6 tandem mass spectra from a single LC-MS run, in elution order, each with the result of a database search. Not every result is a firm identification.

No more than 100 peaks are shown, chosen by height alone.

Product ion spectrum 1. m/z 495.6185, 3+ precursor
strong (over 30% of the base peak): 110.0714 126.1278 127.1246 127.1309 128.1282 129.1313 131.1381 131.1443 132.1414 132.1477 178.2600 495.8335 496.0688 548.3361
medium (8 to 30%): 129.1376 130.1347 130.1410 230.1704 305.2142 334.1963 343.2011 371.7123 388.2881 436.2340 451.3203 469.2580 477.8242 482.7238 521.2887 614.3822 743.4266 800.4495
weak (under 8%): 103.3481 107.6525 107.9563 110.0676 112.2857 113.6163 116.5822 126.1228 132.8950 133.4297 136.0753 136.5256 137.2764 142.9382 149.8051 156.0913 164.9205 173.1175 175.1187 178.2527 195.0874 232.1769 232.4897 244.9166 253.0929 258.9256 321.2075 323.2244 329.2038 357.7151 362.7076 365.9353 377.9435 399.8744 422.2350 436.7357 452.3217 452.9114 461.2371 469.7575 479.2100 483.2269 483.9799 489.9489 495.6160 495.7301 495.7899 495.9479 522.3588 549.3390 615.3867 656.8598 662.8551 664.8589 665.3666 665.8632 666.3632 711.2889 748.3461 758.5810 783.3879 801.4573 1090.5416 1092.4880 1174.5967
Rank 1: K(tmtpro)DHGEYK(tmtpro)
Match confidence: low
Other possibilities: (tmtpro)-KDHGEYK(tmtpro) [very low]
Peak annotations, taking the likeliest candidate: 110.0714 immonium H | 126.1228 tag reporter | 126.1278 tag reporter | 127.1246 tag reporter | 127.1309 tag reporter | 128.1282 tag reporter | 129.1313 tag reporter | 129.1376 tag reporter | 130.1347 tag reporter | 130.1410 tag reporter | 131.1381 tag reporter | 131.1443 tag reporter | 132.1414 tag reporter | 132.1477 tag reporter | 136.0753 immonium Y | 195.0874 internal HG | 253.0929 internal DH | 305.2142 intact tag | 334.1963 b3-H2O^2+ | 343.2011 b3^2+ | 362.7076 b4-H2O^2+ | 371.7123 b4^2+ | 436.2340 b5^2+ | 436.7357 b5^2+ isotope | 451.3203 y1 | 452.3217 y1 isotope | 469.2580 y5^2+ | 469.7575 y5^2+ isotope | 495.6160 prec^3+ | 548.3361 b2 | 549.3390 b2 isotope | 614.3822 y2 | 615.3867 y2 isotope | 743.4266 y3 | 800.4495 y4 | 801.4573 y4 isotope

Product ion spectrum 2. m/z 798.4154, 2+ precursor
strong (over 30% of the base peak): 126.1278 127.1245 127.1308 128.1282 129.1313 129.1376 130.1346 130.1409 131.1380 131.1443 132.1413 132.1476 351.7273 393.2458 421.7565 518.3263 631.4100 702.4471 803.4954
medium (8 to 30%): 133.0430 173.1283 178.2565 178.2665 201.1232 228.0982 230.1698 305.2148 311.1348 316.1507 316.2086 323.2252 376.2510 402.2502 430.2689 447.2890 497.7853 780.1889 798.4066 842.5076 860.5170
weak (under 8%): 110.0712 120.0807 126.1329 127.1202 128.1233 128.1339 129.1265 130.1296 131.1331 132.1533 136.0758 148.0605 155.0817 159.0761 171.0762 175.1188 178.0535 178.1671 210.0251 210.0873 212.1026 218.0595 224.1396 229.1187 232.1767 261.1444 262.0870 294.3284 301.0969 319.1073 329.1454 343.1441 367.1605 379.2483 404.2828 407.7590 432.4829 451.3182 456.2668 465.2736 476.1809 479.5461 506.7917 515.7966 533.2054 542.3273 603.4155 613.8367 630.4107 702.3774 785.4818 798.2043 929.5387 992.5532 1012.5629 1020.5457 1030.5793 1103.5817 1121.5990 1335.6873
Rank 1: (tmtpro)-AAALATGC(cam)TVDIE
Match confidence: very high
Calculated monoisotopic mass: 1594.8197 Da; Bonds covered: 11 of 12; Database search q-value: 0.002
Peak annotations: 126.1278 tag reporter | 126.1329 tag reporter | 127.1202 tag reporter | 127.1245 tag reporter | 127.1308 tag reporter | 128.1233 tag reporter | 128.1282 tag reporter | 128.1339 tag reporter | 129.1265 tag reporter | 129.1313 tag reporter | 129.1376 tag reporter | 130.1296 tag reporter | 130.1346 tag reporter | 130.1409 tag reporter | 131.1331 tag reporter | 131.1380 tag reporter | 131.1443 tag reporter | 132.1413 tag reporter | 132.1476 tag reporter | 132.1533 tag reporter | 133.0430 immonium C(cam) | 148.0605 y1 | 159.0761 internal TG | 173.1283 internal TV-CO | 201.1232 internal TV | 218.0595 internal GC(cam) | 229.1187 internal DI | 261.1444 y2 | 262.0870 internal C(cam)T | 301.0969 internal TGC(cam)-H2O | 305.2148 intact tag | 316.1507 internal TVD | 319.1073 internal TGC(cam) | 376.2510 b1 | 447.2890 b2 | 476.1809 internal C(cam)TVD | 518.3263 b3 | 603.4155 a4 | 631.4100 b4 | 702.4471 b5 | 785.4818 b6-H2O | 803.4954 b6 | 842.5076 b7-H2O | 860.5170 b7 | 992.5532 a8 | 1020.5457 b8 | 1103.5817 b9-H2O | 1121.5990 b9 | 1335.6873 b11

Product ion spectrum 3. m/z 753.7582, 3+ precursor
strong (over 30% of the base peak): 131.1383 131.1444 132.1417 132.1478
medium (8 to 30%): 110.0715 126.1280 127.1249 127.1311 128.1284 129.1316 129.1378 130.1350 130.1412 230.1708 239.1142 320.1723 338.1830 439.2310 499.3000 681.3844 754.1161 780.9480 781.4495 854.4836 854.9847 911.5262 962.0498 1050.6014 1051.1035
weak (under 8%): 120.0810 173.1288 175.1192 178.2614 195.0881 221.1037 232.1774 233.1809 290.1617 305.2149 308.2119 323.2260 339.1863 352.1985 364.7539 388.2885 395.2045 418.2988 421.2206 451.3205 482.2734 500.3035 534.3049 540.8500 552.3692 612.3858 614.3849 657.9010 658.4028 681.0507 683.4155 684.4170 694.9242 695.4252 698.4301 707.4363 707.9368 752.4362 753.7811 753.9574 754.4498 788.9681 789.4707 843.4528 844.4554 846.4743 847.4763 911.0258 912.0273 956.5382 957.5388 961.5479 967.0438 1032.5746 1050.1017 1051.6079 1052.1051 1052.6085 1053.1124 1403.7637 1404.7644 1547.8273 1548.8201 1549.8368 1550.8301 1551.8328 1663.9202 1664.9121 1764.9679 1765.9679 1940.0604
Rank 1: SLHTLFGDK(tmtpro)LC(cam)AIPNLR
Match confidence: very high
Calculated monoisotopic mass: 2258.2530 Da; Bonds covered: 11 of 16; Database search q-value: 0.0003
Peak annotations: 110.0715 immonium H | 120.0810 immonium F | 126.1280 tag reporter | 127.1249 tag reporter | 127.1311 tag reporter | 128.1284 tag reporter | 129.1316 tag reporter | 129.1378 tag reporter | 130.1350 tag reporter | 130.1412 tag reporter | 131.1383 tag reporter | 131.1444 tag reporter | 132.1417 tag reporter | 132.1478 tag reporter | 173.1288 a2 | 175.1192 y1 | 221.1037 internal HT-H2O | 239.1142 internal HT | 305.2149 intact tag | 320.1723 b3-H2O | 338.1830 b3 | 339.1863 b3 isotope | 352.1985 internal LHT | 421.2206 b4-H2O | 439.2310 b4 | 482.2734 y4-NH3 | 499.3000 y4 | 500.3035 y4 isotope | 534.3049 b5-H2O | 612.3858 y5 | 683.4155 y6 | 684.4170 y6 isotope | 694.9242 y9^2+ | 695.4252 y9^2+ isotope | 780.9480 y11^2+ | 781.4495 y11^2+ isotope | 843.4528 y7 | 844.4554 y7 isotope | 854.4836 y12^2+ | 854.9847 y12^2+ isotope | 911.0258 y13^2+ | 911.5262 y13^2+ isotope | 912.0273 y13^2+ 2nd isotope | 956.5382 y8 | 957.5388 y8 isotope | 961.5479 y14^2+ | 962.0498 y14^2+ isotope

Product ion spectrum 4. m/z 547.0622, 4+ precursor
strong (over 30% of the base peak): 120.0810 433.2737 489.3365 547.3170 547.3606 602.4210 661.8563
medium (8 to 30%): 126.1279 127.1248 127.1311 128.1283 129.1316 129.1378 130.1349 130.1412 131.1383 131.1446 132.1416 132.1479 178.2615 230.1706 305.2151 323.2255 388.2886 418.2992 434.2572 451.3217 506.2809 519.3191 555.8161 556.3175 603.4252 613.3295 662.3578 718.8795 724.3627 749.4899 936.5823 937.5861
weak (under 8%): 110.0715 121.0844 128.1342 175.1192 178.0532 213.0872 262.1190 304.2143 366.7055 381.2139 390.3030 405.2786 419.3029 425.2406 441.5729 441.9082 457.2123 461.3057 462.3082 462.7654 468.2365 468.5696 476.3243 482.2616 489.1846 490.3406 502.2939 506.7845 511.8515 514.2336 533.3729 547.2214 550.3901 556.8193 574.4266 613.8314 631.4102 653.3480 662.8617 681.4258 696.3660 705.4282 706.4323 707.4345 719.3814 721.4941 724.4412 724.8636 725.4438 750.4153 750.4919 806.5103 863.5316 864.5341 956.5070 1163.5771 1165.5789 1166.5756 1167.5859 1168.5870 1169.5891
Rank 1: (tmtpro)-LALFNPDVSW(ox)DRK(tmtpro)
Match confidence: moderate
Peak annotations: 120.0810 immonium F | 121.0844 immonium F isotope | 126.1279 tag reporter | 127.1248 tag reporter | 127.1311 tag reporter | 128.1283 tag reporter | 128.1342 tag reporter | 129.1316 tag reporter | 129.1378 tag reporter | 130.1349 tag reporter | 130.1412 tag reporter | 131.1383 tag reporter | 131.1446 tag reporter | 132.1416 tag reporter | 132.1479 tag reporter | 213.0872 internal PD | 262.1190 internal FN | 304.2143 y2^2+ | 305.2151 intact tag | 390.3030 a1 | 418.2992 b1 | 419.3029 b1 isotope | 441.5729 y8^3+ | 441.9082 y8^3+ isotope | 451.3217 y1 | 462.7654 y4^2+ | 489.3365 b2 | 490.3406 b2 isotope | 506.2809 y5^2+ | 506.7845 y5^2+ isotope | 555.8161 y6^2+ | 556.3175 y6^2+ isotope | 556.8193 y6^2+ 2nd isotope | 574.4266 a3 | 602.4210 b3 | 603.4252 b3 isotope | 613.3295 y7^2+ | 613.8314 y7^2+ isotope | 653.3480 y8-NH3^2+ | 661.8563 y8^2+ | 662.3578 y8^2+ isotope | 662.8617 y8^2+ 2nd isotope | 705.4282 y3-NH3 | 718.8795 y9^2+ | 719.3814 y9^2+ isotope | 721.4941 a4 | 749.4899 b4 | 750.4919 b4 isotope | 863.5316 b5 | 864.5341 b5 isotope

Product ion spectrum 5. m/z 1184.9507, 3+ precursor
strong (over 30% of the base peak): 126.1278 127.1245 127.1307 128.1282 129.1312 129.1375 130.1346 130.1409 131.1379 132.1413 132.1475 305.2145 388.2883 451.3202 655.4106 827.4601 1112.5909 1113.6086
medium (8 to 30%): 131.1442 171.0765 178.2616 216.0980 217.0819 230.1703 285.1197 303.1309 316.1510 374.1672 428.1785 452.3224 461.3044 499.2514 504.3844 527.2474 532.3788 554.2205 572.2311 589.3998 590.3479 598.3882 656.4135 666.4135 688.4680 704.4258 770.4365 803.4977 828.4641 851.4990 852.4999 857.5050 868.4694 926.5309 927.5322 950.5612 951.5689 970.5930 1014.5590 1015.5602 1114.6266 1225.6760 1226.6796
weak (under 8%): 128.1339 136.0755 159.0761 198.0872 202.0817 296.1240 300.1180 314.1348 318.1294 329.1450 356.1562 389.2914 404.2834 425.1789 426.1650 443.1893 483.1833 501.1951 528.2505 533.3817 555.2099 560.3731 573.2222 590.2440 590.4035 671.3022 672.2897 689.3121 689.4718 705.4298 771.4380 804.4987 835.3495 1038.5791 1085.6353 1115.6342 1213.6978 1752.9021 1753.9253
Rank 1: ASNTSEVYFDGVK(tmtpro)VPSENVLGEVGDGFK(tmtpro)
Match confidence: very high
Calculated monoisotopic mass: 3551.8281 Da; Bonds covered: 12 of 27; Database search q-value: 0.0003
Peak annotations: 126.1278 tag reporter | 127.1245 tag reporter | 127.1307 tag reporter | 128.1282 tag reporter | 128.1339 tag reporter | 129.1312 tag reporter | 129.1375 tag reporter | 130.1346 tag reporter | 130.1409 tag reporter | 131.1379 tag reporter | 131.1442 tag reporter | 132.1413 tag reporter | 132.1475 tag reporter | 136.0755 immonium Y | 159.0761 b2 | 285.1197 internal SNT-H2O | 296.1240 internal PSE-H2O | 300.1180 internal TSE-H2O | 303.1309 internal SNT | 305.2145 intact tag | 314.1348 internal PSE | 316.1510 internal SEV | 318.1294 internal TSE | 329.1450 internal VGDG | 356.1562 b4-H2O | 374.1672 b4 | 426.1650 internal YFD | 428.1785 internal PSEN | 443.1893 b5-H2O | 451.3202 y1 | 452.3224 y1 isotope | 527.2474 internal PSENV | 528.2505 internal PSENV isotope | 572.2311 b6-H2O | 589.3998 internal GVK(tmtpro) | 590.2440 b6 | 590.4035 internal GVK(tmtpro) isotope | 598.3882 y2 | 655.4106 y3 | 656.4135 y3 isotope | 671.3022 b7-H2O | 672.2897 b7-NH3 | 688.4680 internal GVK(tmtpro)V | 689.3121 b7 | 689.4718 internal GVK(tmtpro)V isotope | 704.4258 internal DGVK(tmtpro) | 705.4298 internal DGVK(tmtpro) isotope | 770.4365 y4 | 771.4380 y4 isotope | 827.4601 y5 | 828.4641 y5 isotope | 835.3495 b8-NH3 | 926.5309 y6 | 927.5322 y6 isotope | 1112.5909 y8 | 1225.6760 y9 | 1226.6796 y9 isotope

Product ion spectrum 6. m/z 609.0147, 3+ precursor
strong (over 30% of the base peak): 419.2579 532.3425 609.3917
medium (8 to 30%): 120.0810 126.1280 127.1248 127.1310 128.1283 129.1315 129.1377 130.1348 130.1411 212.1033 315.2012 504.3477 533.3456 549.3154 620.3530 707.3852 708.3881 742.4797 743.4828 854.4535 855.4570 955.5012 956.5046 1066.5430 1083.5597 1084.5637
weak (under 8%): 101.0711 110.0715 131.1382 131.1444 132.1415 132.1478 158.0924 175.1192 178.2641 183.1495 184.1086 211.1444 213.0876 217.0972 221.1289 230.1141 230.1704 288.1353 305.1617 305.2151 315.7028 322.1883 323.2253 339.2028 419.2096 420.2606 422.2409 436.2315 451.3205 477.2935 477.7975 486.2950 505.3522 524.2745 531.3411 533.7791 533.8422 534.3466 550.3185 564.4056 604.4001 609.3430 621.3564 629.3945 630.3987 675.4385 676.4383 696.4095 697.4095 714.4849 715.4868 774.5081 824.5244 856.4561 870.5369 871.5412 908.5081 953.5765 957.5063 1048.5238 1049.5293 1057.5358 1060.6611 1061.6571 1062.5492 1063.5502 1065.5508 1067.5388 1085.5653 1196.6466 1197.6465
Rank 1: (tmtpro)-NLPIQTFSALNFR
Match confidence: very high
Calculated monoisotopic mass: 1824.0219 Da; Bonds covered: 12 of 12; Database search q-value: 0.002
Peak annotations: 101.0711 immonium Q | 120.0810 immonium F | 126.1280 tag reporter | 127.1248 tag reporter | 127.1310 tag reporter | 128.1283 tag reporter | 129.1315 tag reporter | 129.1377 tag reporter | 130.1348 tag reporter | 130.1411 tag reporter | 131.1382 tag reporter | 131.1444 tag reporter | 132.1415 tag reporter | 132.1478 tag reporter | 158.0924 y1-NH3 | 175.1192 y1 | 183.1495 internal LP-CO | 211.1444 internal LP | 212.1033 internal QT-H2O | 230.1141 internal QT | 305.1617 y2-NH3 | 305.2151 intact tag | 322.1883 y2 | 339.2028 internal PIQ | 419.2579 b1 | 420.2606 b1 isotope | 436.2315 y3 | 504.3477 a2 | 505.3522 a2 isotope | 532.3425 b2 | 533.3456 b2 isotope | 534.3466 b2 2nd isotope | 549.3154 y4 | 550.3185 y4 isotope | 620.3530 y5 | 621.3564 y5 isotope | 629.3945 b3 | 630.3987 b3 isotope | 707.3852 y6 | 708.3881 y6 isotope | 714.4849 a4 | 715.4868 a4 isotope | 742.4797 b4 | 743.4828 b4 isotope | 854.4535 y7 | 855.4570 y7 isotope | 856.4561 y7 2nd isotope | 870.5369 b5 | 871.5412 b5 isotope | 953.5765 b6-H2O | 955.5012 y8 | 956.5046 y8 isotope | 957.5063 y8 2nd isotope | 1065.5508 y9-H2O | 1066.5430 y9-NH3 | 1067.5388 y9-NH3 isotope | 1083.5597 y9 | 1084.5637 y9 isotope | 1085.5653 y9 2nd isotope | 1196.6466 y10 | 1197.6465 y10 isotope

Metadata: Origin (species): Mus musculus. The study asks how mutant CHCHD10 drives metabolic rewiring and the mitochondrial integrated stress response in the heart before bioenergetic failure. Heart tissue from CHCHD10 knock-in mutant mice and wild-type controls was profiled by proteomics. The sample: material: heart. Digestion was done with trypsin. The instrument was Orbitrap Fusion Lumos, and the fragmentation method was HCD.